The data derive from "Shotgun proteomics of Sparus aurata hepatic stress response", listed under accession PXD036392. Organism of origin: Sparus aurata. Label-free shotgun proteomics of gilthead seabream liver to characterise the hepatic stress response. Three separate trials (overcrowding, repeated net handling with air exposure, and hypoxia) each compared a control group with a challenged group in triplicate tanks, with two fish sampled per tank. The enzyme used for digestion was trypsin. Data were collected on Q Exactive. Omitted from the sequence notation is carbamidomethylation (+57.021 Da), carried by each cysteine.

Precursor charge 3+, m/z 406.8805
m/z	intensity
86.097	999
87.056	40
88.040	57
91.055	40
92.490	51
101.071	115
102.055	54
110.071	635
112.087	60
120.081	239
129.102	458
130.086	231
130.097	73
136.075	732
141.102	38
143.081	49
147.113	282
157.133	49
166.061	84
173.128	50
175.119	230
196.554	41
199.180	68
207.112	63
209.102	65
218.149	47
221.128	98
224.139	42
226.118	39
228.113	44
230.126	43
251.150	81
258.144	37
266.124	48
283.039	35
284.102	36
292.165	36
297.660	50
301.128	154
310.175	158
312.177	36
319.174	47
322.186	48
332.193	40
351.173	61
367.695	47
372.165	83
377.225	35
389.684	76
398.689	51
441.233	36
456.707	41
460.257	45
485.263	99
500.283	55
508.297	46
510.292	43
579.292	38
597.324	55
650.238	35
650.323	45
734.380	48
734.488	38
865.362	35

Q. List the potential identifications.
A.
1) YHAIHSSIYK: 99%

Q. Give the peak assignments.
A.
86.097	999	Imm-L/I
87.056	40	?
88.040	57	?
91.055	40	?
92.490	51	?
101.071	115	?
102.055	54	?
110.071	635	Imm-H
112.087	60	?
120.081	239	?
129.102	458	y1-18
130.086	231	y1-17
130.097	73	?
136.075	732	Imm-Y
141.102	38	?
143.081	49	?
147.113	282	y1
157.133	49	?
166.061	84	?
173.128	50	?
175.119	230	?
196.554	41	?
199.180	68	?
207.112	63	?
209.102	65	int. HA
218.149	47	?
221.128	98	?
224.139	42	?
226.118	39	?
228.113	44	?
230.126	43	?
251.150	81	int. IH
258.144	37	?
266.124	48	?
283.039	35	?
284.102	36	?
292.165	36	y2-18
297.660	50	?
301.128	154	b2
310.175	158	y2
312.177	36	?
319.174	47	?
322.186	48	int. HAI
332.193	40	?
351.173	61	?
367.695	47	y6(2+)
372.165	83	b3
377.225	35	?
389.684	76	b7-18(2+)
398.689	51	b7(2+)
441.233	36	?
456.707	41	?
460.257	45	?
485.263	99	?
500.283	55	?
508.297	46	?
510.292	43	y4
579.292	38	?
597.324	55	y5
650.238	35	?
650.323	45	?
734.380	48	y6
734.488	38	?
865.362	35	?

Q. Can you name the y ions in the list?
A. y1, y2, y4, y5 and y6.

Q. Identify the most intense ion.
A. The identity of the m/z 86.097 peak is Imm-L/I: the immonium ion of leucine or isoleucine.